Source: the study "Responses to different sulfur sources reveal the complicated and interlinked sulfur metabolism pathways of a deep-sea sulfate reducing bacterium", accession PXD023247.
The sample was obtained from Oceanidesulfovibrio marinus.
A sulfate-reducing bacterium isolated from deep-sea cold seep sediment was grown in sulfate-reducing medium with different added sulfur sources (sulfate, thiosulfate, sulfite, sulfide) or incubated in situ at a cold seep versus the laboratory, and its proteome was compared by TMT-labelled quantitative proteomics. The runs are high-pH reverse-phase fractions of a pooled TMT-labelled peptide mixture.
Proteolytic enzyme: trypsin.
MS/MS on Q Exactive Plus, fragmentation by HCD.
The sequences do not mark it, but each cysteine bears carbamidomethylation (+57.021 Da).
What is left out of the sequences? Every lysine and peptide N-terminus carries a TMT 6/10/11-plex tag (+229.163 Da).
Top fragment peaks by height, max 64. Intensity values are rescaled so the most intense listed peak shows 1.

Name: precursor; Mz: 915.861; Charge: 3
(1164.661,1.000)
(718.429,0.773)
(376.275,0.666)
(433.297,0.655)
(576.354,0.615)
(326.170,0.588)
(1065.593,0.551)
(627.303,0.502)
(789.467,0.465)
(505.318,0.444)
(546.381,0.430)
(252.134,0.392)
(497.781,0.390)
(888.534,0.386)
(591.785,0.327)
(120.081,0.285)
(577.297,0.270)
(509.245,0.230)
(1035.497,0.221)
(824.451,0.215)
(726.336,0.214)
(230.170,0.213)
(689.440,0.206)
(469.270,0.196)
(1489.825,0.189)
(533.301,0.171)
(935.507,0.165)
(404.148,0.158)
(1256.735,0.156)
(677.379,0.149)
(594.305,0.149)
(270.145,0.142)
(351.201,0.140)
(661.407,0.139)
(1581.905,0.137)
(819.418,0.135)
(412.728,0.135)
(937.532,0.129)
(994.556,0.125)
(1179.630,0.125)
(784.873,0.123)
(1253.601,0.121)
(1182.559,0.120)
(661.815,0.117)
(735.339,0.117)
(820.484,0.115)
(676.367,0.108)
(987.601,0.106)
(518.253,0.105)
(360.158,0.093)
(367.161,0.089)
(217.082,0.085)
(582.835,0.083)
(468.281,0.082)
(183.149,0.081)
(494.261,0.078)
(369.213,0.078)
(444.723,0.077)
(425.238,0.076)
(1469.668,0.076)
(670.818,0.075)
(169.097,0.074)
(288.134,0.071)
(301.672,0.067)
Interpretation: YGLNFLGAVPLDPATVVAGDLGK (high)
Modifications: only the fixed ones
Molecular formula: C122[13C]8H207N27[15N]2O35
Intensity explained: 57%
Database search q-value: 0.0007
Protein's organism: Oceanidesulfovibrio marinus
Neutral mass: 2744.561 Da
Marked peaks: b9 1164.661 | y5 718.429 | y1 376.275 | y2 433.297 | internal PLD 326.170 | b8 1065.593 | y6 789.467 | y3 546.381 | internal PAT-H2O 252.134 | y7 888.534 | Imm-F 120.081 | b5 824.451 | intact tag 230.170 | b12 1489.825 | y11 1256.735 | b4 677.379 | internal PAT 270.145 | y5-NH3^2 351.201 | y4 661.407 | y14 1581.905 | b6 937.532 | b7 994.556 | y8 987.601 | internal PATVV 468.281 | internal PLDPA 494.261 | internal PATV 369.213 | internal VPLD 425.238 | internal PA 169.097